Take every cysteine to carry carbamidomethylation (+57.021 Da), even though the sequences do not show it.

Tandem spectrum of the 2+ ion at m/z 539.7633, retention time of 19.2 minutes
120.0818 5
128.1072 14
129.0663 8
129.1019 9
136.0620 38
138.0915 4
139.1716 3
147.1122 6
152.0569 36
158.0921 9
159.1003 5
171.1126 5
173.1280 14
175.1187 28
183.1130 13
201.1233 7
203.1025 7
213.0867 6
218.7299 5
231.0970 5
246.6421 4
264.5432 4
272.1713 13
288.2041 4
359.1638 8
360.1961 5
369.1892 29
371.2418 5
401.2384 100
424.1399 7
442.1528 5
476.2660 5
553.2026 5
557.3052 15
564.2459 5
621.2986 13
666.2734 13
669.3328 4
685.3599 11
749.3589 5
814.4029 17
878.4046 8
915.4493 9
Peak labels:
158.0921 → y1-NH3
173.1280 → a2
175.1187 → y1
183.1130 → b2-H2O
201.1233 → b2
288.2041 → y2
371.2418 → y3-CH4SO
557.3052 → y5-CH4SO
621.2986 → y5
685.3599 → y6-CH4SO
749.3589 → y6
814.4029 → y7-CH4SO
878.4046 → y7
915.4493 → y8-CH4SO
Call: VTEQGEM[Oxidation]IR, 99%
Modifications: oxidation on M7 | Calculated mass: 1077.5125 Da | Precursor mass error: -0.4 ppm | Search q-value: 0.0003 | Species: Proteus mirabilis | Observed mass: 1077.512 Da

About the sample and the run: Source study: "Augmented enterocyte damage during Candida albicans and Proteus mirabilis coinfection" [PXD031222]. The study covers Candida albicans and Proteus mirabilis HI4320. Sample conditions: strain: HI4320; medium: KBM cell culture medium; treatment: none (unconditioned medium); time: 5 h. Proteins were subjected to digestion with trypsin. Mass spectrometer used: Q Exactive HF.